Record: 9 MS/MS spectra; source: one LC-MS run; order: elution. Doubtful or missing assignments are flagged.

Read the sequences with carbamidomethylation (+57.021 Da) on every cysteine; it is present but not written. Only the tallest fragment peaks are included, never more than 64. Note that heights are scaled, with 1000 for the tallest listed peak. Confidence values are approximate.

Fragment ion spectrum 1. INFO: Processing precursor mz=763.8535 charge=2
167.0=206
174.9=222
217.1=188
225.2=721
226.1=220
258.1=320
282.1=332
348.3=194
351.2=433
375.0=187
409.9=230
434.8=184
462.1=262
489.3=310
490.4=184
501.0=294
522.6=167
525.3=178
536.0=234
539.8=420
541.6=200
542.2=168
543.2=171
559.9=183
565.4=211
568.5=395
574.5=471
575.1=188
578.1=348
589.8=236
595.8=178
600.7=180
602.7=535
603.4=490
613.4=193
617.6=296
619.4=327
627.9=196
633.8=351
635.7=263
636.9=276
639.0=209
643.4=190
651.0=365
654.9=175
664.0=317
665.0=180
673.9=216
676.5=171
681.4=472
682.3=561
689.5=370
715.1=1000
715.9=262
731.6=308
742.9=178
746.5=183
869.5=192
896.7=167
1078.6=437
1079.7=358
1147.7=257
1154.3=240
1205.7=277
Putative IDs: {"SHGS(+79.97)PIHNNQLSR": "99%"}
Modified residues: phosphorylation on S4 | Calculated monoisotopic mass: 1525.6787 Da | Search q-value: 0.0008
Interpreted peaks:
167.0=206 <?>
174.9=222 <?>
217.1=188 <?>
225.2=721 <b(2)>
226.1=220 <?>
258.1=320 <?>
282.1=332 <b(3)>
348.3=194 <?>
351.2=433 <b(4)-H3PO4>
375.0=187 <?>
409.9=230 <?>
434.8=184 <y(7)(2+)>
462.1=262 <?>
489.3=310 <?>
490.4=184 <?>
501.0=294 <?>
522.6=167 <?>
525.3=178 <?>
536.0=234 <?>
539.8=420 <y(9)(2+)>
541.6=200 <?>
542.2=168 <?>
543.2=171 <?>
559.9=183 <?>
565.4=211 <?>
568.5=395 <?>
574.5=471 <y(10)-H3PO4(2+)>
575.1=188 <?>
578.1=348 <?>
589.8=236 <?>
595.8=178 <?>
600.7=180 <?>
602.7=535 <?>
603.4=490 <?>
613.4=193 <?>
617.6=296 <y(5)>
619.4=327 <?>
627.9=196 <b(12)-H3PO4(2+)>
633.8=351 <?>
635.7=263 <?>
636.9=276 <?>
639.0=209 <?>
643.4=190 <?>
651.0=365 <?>
654.9=175 <?>
664.0=317 <?>
665.0=180 <?>
673.9=216 <?>
676.5=171 <?>
681.4=472 <?>
682.3=561 <?>
689.5=370 <?>
715.1=1000 <parent-H3PO4(2+)>
715.9=262 <?>
731.6=308 <y(6)>
742.9=178 <?>
746.5=183 <?>
869.5=192 <?>
896.7=167 <?>
1078.6=437 <y(9)>
1079.7=358 <y(9) 13C>
1147.7=257 <y(10)-H3PO4>
1154.3=240 <?>
1205.7=277 <?>

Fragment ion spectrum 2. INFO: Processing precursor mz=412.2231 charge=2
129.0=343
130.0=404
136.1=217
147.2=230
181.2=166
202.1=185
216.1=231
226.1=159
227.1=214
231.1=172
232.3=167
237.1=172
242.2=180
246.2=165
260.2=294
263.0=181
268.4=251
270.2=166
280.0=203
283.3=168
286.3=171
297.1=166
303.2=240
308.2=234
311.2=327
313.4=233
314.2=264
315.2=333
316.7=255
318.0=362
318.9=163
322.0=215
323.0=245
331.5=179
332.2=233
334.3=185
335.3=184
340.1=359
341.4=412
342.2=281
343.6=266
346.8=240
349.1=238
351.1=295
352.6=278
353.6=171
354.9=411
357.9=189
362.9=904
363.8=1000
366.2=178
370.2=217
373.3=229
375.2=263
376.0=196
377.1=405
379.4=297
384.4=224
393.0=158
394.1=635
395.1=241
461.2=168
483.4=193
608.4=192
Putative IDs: not identified

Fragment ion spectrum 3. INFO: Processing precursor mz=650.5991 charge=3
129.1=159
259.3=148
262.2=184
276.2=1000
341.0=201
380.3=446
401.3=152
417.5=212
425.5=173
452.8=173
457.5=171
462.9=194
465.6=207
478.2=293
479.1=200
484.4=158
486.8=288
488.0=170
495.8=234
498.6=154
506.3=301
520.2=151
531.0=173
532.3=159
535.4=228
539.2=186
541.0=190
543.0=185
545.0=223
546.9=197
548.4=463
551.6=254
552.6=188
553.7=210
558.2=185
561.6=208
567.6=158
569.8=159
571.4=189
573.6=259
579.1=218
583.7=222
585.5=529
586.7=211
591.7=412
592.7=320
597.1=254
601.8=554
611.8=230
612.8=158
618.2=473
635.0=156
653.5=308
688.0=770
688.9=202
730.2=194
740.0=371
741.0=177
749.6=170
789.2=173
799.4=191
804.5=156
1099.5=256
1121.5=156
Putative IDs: no reliable match

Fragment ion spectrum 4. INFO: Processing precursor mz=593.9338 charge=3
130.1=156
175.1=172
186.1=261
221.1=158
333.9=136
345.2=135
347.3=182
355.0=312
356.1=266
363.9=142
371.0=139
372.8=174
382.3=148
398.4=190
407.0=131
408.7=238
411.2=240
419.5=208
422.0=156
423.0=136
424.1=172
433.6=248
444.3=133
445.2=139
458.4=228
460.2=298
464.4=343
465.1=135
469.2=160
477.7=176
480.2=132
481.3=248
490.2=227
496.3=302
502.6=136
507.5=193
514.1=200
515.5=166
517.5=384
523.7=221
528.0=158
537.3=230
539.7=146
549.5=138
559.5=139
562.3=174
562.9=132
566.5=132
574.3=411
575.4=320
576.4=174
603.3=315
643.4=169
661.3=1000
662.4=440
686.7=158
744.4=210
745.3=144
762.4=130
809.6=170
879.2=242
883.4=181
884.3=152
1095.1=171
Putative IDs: {"RSSSTGT(+79.97)GSAM(+15.99)SGGLATR": "20%", "RS(+79.97)SSTGTGSAM(+15.99)SGGLATR": "15%", "RSSSTGTGS(+79.97)AM(+15.99)SGGLATR": "15%", "RSSS(+79.97)TGTGSAM(+15.99)SGGLATR": "15%", "another sequence or form": "35%"}
The site of the modification is ambiguous.
Interpreted peaks (first sequence):
130.1=156 <?>
175.1=172 <y(1)>
186.1=261 <?>
221.1=158 <?>
333.9=136 <?>
345.2=135 <?>
347.3=182 <y(3)>
355.0=312 <?>
356.1=266 <?>
363.9=142 <?>
371.0=139 <?>
372.8=174 <?>
382.3=148 <?>
398.4=190 <?>
407.0=131 <?>
408.7=238 <?>
411.2=240 <?>
419.5=208 <?>
422.0=156 <?>
423.0=136 <?>
424.1=172 <?>
433.6=248 <?>
444.3=133 <?>
445.2=139 <?>
458.4=228 <?>
460.2=298 <y(4)>
464.4=343 <?>
465.1=135 <?>
469.2=160 <?>
477.7=176 <?>
480.2=132 <?>
481.3=248 <?>
490.2=227 <?>
496.3=302 <?>
502.6=136 <?>
507.5=193 <?>
514.1=200 <?>
515.5=166 <?>
517.5=384 <y(5)>
523.7=221 <?>
528.0=158 <?>
537.3=230 <?>
539.7=146 <?>
549.5=138 <?>
559.5=139 <?>
562.3=174 <?>
562.9=132 <?>
566.5=132 <?>
574.3=411 <y(6)>
575.4=320 <?>
576.4=174 <?>
603.3=315 <?>
643.4=169 <y(7)-H2O>
661.3=1000 <y(7)>
662.4=440 <y(7) 13C>
686.7=158 <?>
744.4=210 <?>
745.3=144 <?>
762.4=130 <?>
809.6=170 <?>
879.2=242 <y(9)>
883.4=181 <?>
884.3=152 <?>
1095.1=171 <?>

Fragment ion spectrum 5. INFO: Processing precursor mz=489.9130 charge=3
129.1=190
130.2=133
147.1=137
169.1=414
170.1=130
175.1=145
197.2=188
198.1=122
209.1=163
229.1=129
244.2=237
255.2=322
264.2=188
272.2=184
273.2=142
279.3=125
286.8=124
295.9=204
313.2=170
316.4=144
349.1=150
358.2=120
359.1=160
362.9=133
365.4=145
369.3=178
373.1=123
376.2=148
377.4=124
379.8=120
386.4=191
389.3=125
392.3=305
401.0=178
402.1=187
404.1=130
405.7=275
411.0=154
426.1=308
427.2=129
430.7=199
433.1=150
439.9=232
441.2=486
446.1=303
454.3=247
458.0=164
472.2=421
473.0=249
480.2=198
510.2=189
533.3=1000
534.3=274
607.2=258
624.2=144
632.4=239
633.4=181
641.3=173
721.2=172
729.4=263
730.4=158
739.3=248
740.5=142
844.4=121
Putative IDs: {"RSS(+79.97)ITNPVFNPR": "55%", "RSSIT(+79.97)NPVFNPR": "25%", "RS(+79.97)SITNPVFNPR": "15%"}
The site of the modification is ambiguous.
Interpreted peaks (first sequence):
129.1=190 <?>
130.2=133 <?>
147.1=137 <?>
169.1=414 <?>
170.1=130 <?>
175.1=145 <y(1)>
197.2=188 <?>
198.1=122 <?>
209.1=163 <?>
229.1=129 <?>
244.2=237 <b(2)>
255.2=322 <y(2)-NH3>
264.2=188 <b(5)-H3PO4(2+)>
272.2=184 <y(2)>
273.2=142 <?>
279.3=125 <?>
286.8=124 <?>
295.9=204 <?>
313.2=170 <b(3)-H3PO4 or b(5)(2+)>
316.4=144 <?>
349.1=150 <?>
358.2=120 <?>
359.1=160 <?>
362.9=133 <?>
365.4=145 <y(6)(2+)>
369.3=178 <?>
373.1=123 <?>
376.2=148 <?>
377.4=124 <?>
379.8=120 <?>
386.4=191 <y(3)>
389.3=125 <?>
392.3=305 <?>
401.0=178 <?>
402.1=187 <?>
404.1=130 <?>
405.7=275 <?>
411.0=154 <?>
426.1=308 <?>
427.2=129 <?>
430.7=199 <?>
433.1=150 <?>
439.9=232 <?>
441.2=486 <?>
446.1=303 <?>
454.3=247 <?>
458.0=164 <?>
472.2=421 <?>
473.0=249 <?>
480.2=198 <?>
510.2=189 <?>
533.3=1000 <y(4)>
534.3=274 <y(4) 13C>
607.2=258 <?>
624.2=144 <?>
632.4=239 <y(5)>
633.4=181 <?>
641.3=173 <?>
721.2=172 <?>
729.4=263 <y(6)>
730.4=158 <y(6) 13C>
739.3=248 <b(6)>
740.5=142 <b(6) 13C>
844.4=121 <?>

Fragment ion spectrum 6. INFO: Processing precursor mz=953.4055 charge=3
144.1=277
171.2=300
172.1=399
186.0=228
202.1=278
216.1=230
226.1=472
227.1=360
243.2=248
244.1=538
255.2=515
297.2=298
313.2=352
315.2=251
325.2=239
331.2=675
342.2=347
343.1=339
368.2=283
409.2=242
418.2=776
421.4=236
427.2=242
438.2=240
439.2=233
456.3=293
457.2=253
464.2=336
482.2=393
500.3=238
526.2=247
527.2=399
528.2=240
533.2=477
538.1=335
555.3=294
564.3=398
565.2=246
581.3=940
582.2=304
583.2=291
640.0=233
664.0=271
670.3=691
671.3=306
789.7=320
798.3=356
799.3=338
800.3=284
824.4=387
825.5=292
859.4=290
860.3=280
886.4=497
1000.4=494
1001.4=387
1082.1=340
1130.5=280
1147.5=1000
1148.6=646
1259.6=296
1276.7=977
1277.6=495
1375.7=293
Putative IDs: {"TS(+79.97)QSNVGDAVGNADSVEFNSEHDSPSK": "45%", "TSQS(+79.97)NVGDAVGNADSVEFNSEHDSPSK": "25%", "TSQSNVGDAVGNADS(+79.97)VEFNSEHDSPSK": "20%", "T(+79.97)SQSNVGDAVGNADSVEFNSEHDSPSK": "10%"}
The site of the modification is ambiguous.
Interpreted peaks (first sequence):
144.1=277 <?>
171.2=300 <?>
172.1=399 <?>
186.0=228 <?>
202.1=278 <?>
216.1=230 <y(2)-H2O>
226.1=472 <?>
227.1=360 <?>
243.2=248 <?>
244.1=538 <?>
255.2=515 <?>
297.2=298 <?>
313.2=352 <?>
315.2=251 <?>
325.2=239 <?>
331.2=675 <y(3)>
342.2=347 <?>
343.1=339 <?>
368.2=283 <?>
409.2=242 <?>
418.2=776 <y(4)>
421.4=236 <?>
427.2=242 <?>
438.2=240 <?>
439.2=233 <?>
456.3=293 <?>
457.2=253 <?>
464.2=336 <?>
482.2=393 <?>
500.3=238 <b(5)-H3PO4>
526.2=247 <?>
527.2=399 <?>
528.2=240 <?>
533.2=477 <y(5)>
538.1=335 <?>
555.3=294 <?>
564.3=398 <?>
565.2=246 <?>
581.3=940 <?>
582.2=304 <?>
583.2=291 <?>
640.0=233 <?>
664.0=271 <y(19)(3+)>
670.3=691 <y(6)>
671.3=306 <y(6) 13C>
789.7=320 <y(14)(2+)>
798.3=356 <?>
799.3=338 <y(7)>
800.3=284 <?>
824.4=387 <?>
825.5=292 <?>
859.4=290 <?>
860.3=280 <?>
886.4=497 <y(8)>
1000.4=494 <y(9)>
1001.4=387 <y(9) 13C>
1082.1=340 <?>
1130.5=280 <y(10)-NH3>
1147.5=1000 <y(10)>
1148.6=646 <y(10) 13C>
1259.6=296 <y(11)-NH3>
1276.7=977 <y(11)>
1277.6=495 <y(11) 13C>
1375.7=293 <y(12)>

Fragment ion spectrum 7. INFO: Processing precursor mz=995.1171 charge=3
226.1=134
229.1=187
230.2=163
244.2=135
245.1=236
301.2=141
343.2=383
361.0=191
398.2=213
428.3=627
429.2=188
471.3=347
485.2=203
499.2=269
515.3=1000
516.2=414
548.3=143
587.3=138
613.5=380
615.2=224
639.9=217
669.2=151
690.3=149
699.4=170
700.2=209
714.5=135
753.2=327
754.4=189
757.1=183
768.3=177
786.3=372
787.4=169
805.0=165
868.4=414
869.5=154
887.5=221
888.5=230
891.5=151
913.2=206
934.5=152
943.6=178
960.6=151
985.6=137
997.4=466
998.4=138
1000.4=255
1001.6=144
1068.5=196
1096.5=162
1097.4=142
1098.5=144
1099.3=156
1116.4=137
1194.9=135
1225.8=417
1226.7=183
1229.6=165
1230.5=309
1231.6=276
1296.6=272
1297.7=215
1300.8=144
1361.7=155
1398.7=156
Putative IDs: {"RADQGPQDEVEATQMNDLTSAISPSS(+79.97)R": "45%", "RADQGPQDEVEATQMNDLTSAISPS(+79.97)SR": "30%", "RADQGPQDEVEATQMNDLTSAIS(+79.97)PSSR": "20%"}
The site of the modification is ambiguous.
Interpreted peaks (first sequence):
226.1=134 <?>
229.1=187 <?>
230.2=163 <?>
244.2=135 <y(2)-H3PO4>
245.1=236 <?>
301.2=141 <?>
343.2=383 <b(3)>
361.0=191 <?>
398.2=213 <?>
428.3=627 <y(4)-H3PO4>
429.2=188 <?>
471.3=347 <b(4)>
485.2=203 <?>
499.2=269 <?>
515.3=1000 <y(5)-H3PO4>
516.2=414 <y(5)-H3PO4 13C>
548.3=143 <?>
587.3=138 <?>
613.5=380 <y(5) or b(11)(2+)>
615.2=224 <?>
639.9=217 <?>
669.2=151 <?>
690.3=149 <b(13)-H2O(2+)>
699.4=170 <y(7)-H3PO4 or b(13)(2+)>
700.2=209 <?>
714.5=135 <?>
753.2=327 <b(7)>
754.4=189 <b(7) 13C>
757.1=183 <?>
768.3=177 <?>
786.3=372 <y(8)-H3PO4>
787.4=169 <y(8)-H3PO4 13C>
805.0=165 <?>
868.4=414 <b(8)>
869.5=154 <b(8) 13C>
887.5=221 <y(9)-H3PO4>
888.5=230 <?>
891.5=151 <?>
913.2=206 <?>
934.5=152 <b(17)-H2O(2+)>
943.6=178 <b(17)(2+)>
960.6=151 <?>
985.6=137 <y(9)>
997.4=466 <b(9)>
998.4=138 <b(9) 13C>
1000.4=255 <y(10)-H3PO4 or b(18)(2+)>
1001.6=144 <?>
1068.5=196 <a(10)>
1096.5=162 <b(10)>
1097.4=142 <b(10) 13C>
1098.5=144 <y(10)>
1099.3=156 <?>
1116.4=137 <y(20)(2+)>
1194.9=135 <?>
1225.8=417 <b(11)>
1226.7=183 <b(11) 13C>
1229.6=165 <b(23)(2+) or y(12)-H3PO4>
1230.5=309 <?>
1231.6=276 <?>
1296.6=272 <b(12)>
1297.7=215 <b(12) 13C>
1300.8=144 <?>
1361.7=155 <?>
1398.7=156 <?>

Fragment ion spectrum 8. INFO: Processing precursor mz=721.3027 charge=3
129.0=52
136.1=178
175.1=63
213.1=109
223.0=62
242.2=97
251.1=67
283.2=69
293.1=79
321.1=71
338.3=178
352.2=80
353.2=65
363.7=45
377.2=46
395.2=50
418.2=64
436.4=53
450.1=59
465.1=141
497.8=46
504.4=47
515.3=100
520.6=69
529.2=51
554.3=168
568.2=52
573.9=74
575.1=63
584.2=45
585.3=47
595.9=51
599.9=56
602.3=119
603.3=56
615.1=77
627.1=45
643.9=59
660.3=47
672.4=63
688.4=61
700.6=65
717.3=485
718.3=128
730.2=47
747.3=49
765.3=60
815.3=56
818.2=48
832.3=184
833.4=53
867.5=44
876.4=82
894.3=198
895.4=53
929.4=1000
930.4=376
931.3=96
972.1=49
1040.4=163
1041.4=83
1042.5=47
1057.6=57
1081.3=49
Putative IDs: {"SYS(+79.97)PNAYEIQPDYSEYR": "90%", "S(+79.97)YSPNAYEIQPDYSEYR": "5%"}
The site of the modification is ambiguous.
Modified residues: phosphorylation on S3 | Calculated monoisotopic mass: 2160.8677 Da | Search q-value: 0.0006
Interpreted peaks (first sequence):
129.0=52 <?>
136.1=178 <imm(Y)>
175.1=63 <y(1)>
213.1=109 <?>
223.0=62 <?>
242.2=97 <?>
251.1=67 <b(2)>
283.2=69 <?>
293.1=79 <?>
321.1=71 <y(2)-NH3>
338.3=178 <y(2)>
352.2=80 <?>
353.2=65 <?>
363.7=45 <?>
377.2=46 <?>
395.2=50 <?>
418.2=64 <b(3)>
436.4=53 <?>
450.1=59 <?>
465.1=141 <y(7)(2+)>
497.8=46 <?>
504.4=47 <b(9)-H3PO4(2+)>
515.3=100 <b(4)>
520.6=69 <?>
529.2=51 <y(8)(2+)>
554.3=168 <y(4)>
568.2=52 <?>
573.9=74 <?>
575.1=63 <?>
584.2=45 <?>
585.3=47 <?>
595.9=51 <?>
599.9=56 <?>
602.3=119 <b(6)-H3PO4>
603.3=56 <b(6)-H3PO4 13C>
615.1=77 <?>
627.1=45 <?>
643.9=59 <?>
660.3=47 <?>
672.4=63 <?>
688.4=61 <?>
700.6=65 <?>
717.3=485 <y(5)>
718.3=128 <y(5) 13C>
730.2=47 <?>
747.3=49 <?>
765.3=60 <b(7)-H3PO4>
815.3=56 <?>
818.2=48 <?>
832.3=184 <y(6)>
833.4=53 <y(6) 13C>
867.5=44 <?>
876.4=82 <?>
894.3=198 <b(8)-H3PO4>
895.4=53 <b(8)-H3PO4 13C>
929.4=1000 <y(7)>
930.4=376 <y(7) 13C>
931.3=96 <?>
972.1=49 <?>
1040.4=163 <y(8)-NH3>
1041.4=83 <y(8)-NH3 13C>
1042.5=47 <?>
1057.6=57 <y(8)>
1081.3=49 <?>

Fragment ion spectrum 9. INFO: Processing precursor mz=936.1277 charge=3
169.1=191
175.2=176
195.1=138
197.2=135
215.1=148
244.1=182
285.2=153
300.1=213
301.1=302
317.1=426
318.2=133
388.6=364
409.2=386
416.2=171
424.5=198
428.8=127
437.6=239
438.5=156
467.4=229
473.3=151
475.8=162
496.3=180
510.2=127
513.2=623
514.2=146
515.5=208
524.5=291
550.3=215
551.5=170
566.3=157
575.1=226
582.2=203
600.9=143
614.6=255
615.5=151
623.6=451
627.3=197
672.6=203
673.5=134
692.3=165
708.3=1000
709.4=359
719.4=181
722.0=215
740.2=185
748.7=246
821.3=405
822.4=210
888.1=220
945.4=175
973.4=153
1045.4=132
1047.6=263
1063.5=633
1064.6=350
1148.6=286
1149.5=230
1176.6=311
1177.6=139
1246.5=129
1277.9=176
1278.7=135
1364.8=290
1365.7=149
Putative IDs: {"RQS(+79.97)IDHGVGSEPVSTIEIIPSDSFR": "99%"}
Modified residues: phosphorylation on S3 | Calculated monoisotopic mass: 2805.3335 Da | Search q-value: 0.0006
Interpreted peaks:
169.1=191 <?>
175.2=176 <y(1)>
195.1=138 <?>
197.2=135 <?>
215.1=148 <?>
244.1=182 <?>
285.2=153 <b(2)>
300.1=213 <?>
301.1=302 <?>
317.1=426 <?>
318.2=133 <?>
388.6=364 <b(7)-H3PO4(2+)>
409.2=386 <y(3)>
416.2=171 <?>
424.5=198 <?>
428.8=127 <?>
437.6=239 <b(7)(2+)>
438.5=156 <?>
467.4=229 <?>
473.3=151 <?>
475.8=162 <?>
496.3=180 <?>
510.2=127 <b(10)-H3PO4(2+)>
513.2=623 <?>
514.2=146 <?>
515.5=208 <?>
524.5=291 <y(4)>
550.3=215 <?>
551.5=170 <?>
566.3=157 <?>
575.1=226 <b(11)-H3PO4(2+)>
582.2=203 <b(5)-H3PO4 or b(16)(3+)>
600.9=143 <?>
614.6=255 <?>
615.5=151 <?>
623.6=451 <b(12)-H3PO4(2+) or b(11)(2+)>
627.3=197 <?>
672.6=203 <?>
673.5=134 <?>
692.3=165 <?>
708.3=1000 <y(6)>
709.4=359 <y(6) 13C>
719.4=181 <b(6)-H3PO4>
722.0=215 <b(13)(2+)>
740.2=185 <?>
748.7=246 <?>
821.3=405 <y(7)>
822.4=210 <y(7) 13C>
888.1=220 <b(17)-H3PO4(2+)>
945.4=175 <?>
973.4=153 <b(8)>
1045.4=132 <?>
1047.6=263 <?>
1063.5=633 <y(9)>
1064.6=350 <y(9) 13C>
1148.6=286 <b(11)-H3PO4>
1149.5=230 <b(11)-H3PO4 13C>
1176.6=311 <y(10)>
1177.6=139 <y(10) 13C>
1246.5=129 <b(11)>
1277.9=176 <y(11)>
1278.7=135 <y(11) 13C>
1364.8=290 <y(12)>
1365.7=149 <y(12) 13C>

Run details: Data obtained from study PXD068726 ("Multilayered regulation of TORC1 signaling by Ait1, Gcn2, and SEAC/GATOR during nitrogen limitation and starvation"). Material from Saccharomyces cerevisiae was analysed. The study examines how the TORC1 regulators Ait1, Gcn2 and SEAC/GATOR tune TORC1 signalling in budding yeast as cells shift from glutamine to proline medium and then to complete nitrogen starvation. Phosphoproteomics, with total protein measured from the enrichment flow-through, is compared across mutant strains and nitrogen conditions. Proteins reduced/alkylated (TCEP, iodoacetamide), digested with LysC then trypsin, C18 desalted, phosphopeptides enriched with Ti(IV)-IMAC (flow-through kept for total protein); label-free LC-MS/MS on Orbitrap Fusion Lumos. enzyme=trypsin. Acquisition was done on Orbitrap Fusion Lumos. Fragment tolerance: 0.5 m/z.